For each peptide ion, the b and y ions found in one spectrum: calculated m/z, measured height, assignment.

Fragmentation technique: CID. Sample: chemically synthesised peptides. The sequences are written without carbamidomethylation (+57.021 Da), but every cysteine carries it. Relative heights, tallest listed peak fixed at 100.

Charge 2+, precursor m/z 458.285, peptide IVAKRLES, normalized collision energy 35
(213.160, 21) "b2"
(284.197, 2) "b3"
(341.242, 1) "b6++"
(352.208, 51) "y6++"
(401.743, 44) "y7++"
(405.763, 24) "b7++"
(504.278, 9) "y4"
(568.393, 3) "b5"
(632.373, 12) "y5"
(681.477, 2) "b6"
(703.410, 100) "y6"
(802.478, 5) "y7"

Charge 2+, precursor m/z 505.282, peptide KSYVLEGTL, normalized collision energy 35
(233.150, 12) "y2"
(290.171, 32) "y3"
(379.198, 12) "b3"
(419.214, 56) "y4"
(439.735, 40) "b8++"
(478.266, 84) "b4"
(532.298, 68) "y5"
(591.350, 92) "b5"
(631.366, 12) "y6"
(720.393, 96) "b6"
(777.414, 16) "b7"
(794.429, 8) "y7"
(878.462, 100) "b8"

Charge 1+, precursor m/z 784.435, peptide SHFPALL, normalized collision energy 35
(225.098, 4) "b2"
(245.186, 2) "y2"
(372.167, 47) "b3"
(413.276, 45) "y4"
(540.257, 13) "b5"
(560.344, 55) "y5"
(653.341, 100) "b6"
(697.403, 4) "y6"

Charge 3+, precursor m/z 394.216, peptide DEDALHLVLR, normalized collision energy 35
(245.077, 12) "b2"
(288.203, 2) "y2"
(319.211, 5) "y5++"
(360.104, 1) "b3"
(375.753, 6) "y6++"
(387.271, 1) "y3"
(411.271, 11) "y7++"
(468.785, 100) "y8++"
(500.355, 2) "y4"
(533.306, 2) "y9++"

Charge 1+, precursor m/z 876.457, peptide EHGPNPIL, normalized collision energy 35
(324.130, 2) "b3"
(342.239, 18) "y3"
(456.282, 3) "y4"
(535.226, 18) "b5"
(553.334, 23) "y5"
(610.356, 77) "y6"
(632.279, 5) "b6"
(745.363, 100) "b7"
(747.415, 12) "y7"

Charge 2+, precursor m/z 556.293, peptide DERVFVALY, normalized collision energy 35
(182.081, 17) "y1"
(295.165, 15) "y2"
(366.202, 8) "y3"
(373.695, 1) "b6++"
(401.178, 2) "b3"
(409.214, 8) "b7++"
(465.271, 13) "y4"
(465.756, 100) "b8++"
(498.779, 2) "y8++"
(500.246, 2) "b4"
(612.339, 3) "y5"
(647.315, 5) "b5"
(746.383, 17) "b6"
(817.420, 29) "b7"
(867.509, 1) "y7"
(930.504, 44) "b8"

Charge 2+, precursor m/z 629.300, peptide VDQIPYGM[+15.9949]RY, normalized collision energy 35
(215.103, 2) "b2"
(338.182, 1) "y2"
(343.161, 28) "b3"
(401.681, 3) "y6++"
(456.245, 27) "b4"
(458.223, 1) "y7++"
(522.253, 7) "y8++"
(538.763, 13) "b9++"
(542.239, 4) "y4"
(553.298, 1) "b5"
(579.766, 2) "y9++"
(705.302, 2) "y5"
(716.361, 2) "b6"
(802.355, 100) "y6"
(915.439, 6) "y7"
(1043.498, 1) "y8"
(1076.519, 2) "b9"

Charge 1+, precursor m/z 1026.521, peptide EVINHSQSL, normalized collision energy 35
(347.193, 3) "y3"
(434.225, 6) "y4"
(456.245, 2) "b4"
(571.283, 53) "y5"
(593.304, 63) "b5"
(680.336, 68) "b6"
(685.326, 69) "y6"
(798.410, 47) "y7"
(808.395, 100) "b7"
(895.427, 92) "b8"
(897.479, 15) "y8"

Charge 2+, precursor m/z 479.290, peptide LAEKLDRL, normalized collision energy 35
(185.128, 14) "b2"
(221.637, 2) "b4++"
(288.203, 16) "y2"
(314.171, 9) "b3"
(322.708, 7) "y5++"
(387.229, 25) "y6++"
(403.230, 22) "y3"
(413.743, 18) "b7++"
(422.748, 100) "y7++"
(442.266, 7) "b4"
(516.314, 52) "y4"
(555.350, 6) "b5"
(644.409, 27) "y5"
(670.377, 10) "b6"
(773.452, 22) "y6"
(826.478, 2) "b7"
(844.489, 5) "y7"

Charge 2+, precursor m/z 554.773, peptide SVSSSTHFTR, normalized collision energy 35
(175.119, 4) "y1"
(187.108, 9) "b2"
(274.140, 4) "b3"
(276.167, 7) "y2"
(331.174, 2) "y5++"
(343.659, 3) "b7++"
(374.690, 5) "y6++"
(418.206, 13) "y7++"
(423.235, 13) "y3"
(448.204, 1) "b5"
(461.723, 100) "y8++"
(467.717, 3) "b9++"
(511.257, 7) "y9++"
(560.294, 9) "y4"
(661.342, 14) "y5"
(686.310, 4) "b7"
(748.374, 15) "y6"
(833.379, 5) "b8"
(835.406, 14) "y7"
(922.438, 50) "y8"
(934.427, 4) "b9"

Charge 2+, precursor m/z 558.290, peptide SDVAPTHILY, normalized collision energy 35
(182.081, 30) "y1"
(203.066, 5) "b2"
(295.165, 8) "y2"
(302.135, 41) "b3"
(323.682, 4) "y5++"
(372.208, 4) "y6++"
(373.172, 39) "b4"
(408.249, 3) "y3"
(411.211, 4) "b8++"
(457.261, 21) "y8++"
(467.753, 51) "b9++"
(470.225, 2) "b5"
(545.308, 2) "y4"
(571.272, 1) "b6"
(646.356, 2) "y5"
(708.331, 4) "b7"
(743.409, 100) "y6"
(814.446, 47) "y7"
(821.415, 15) "b8"
(913.514, 10) "y8"
(934.499, 93) "b9"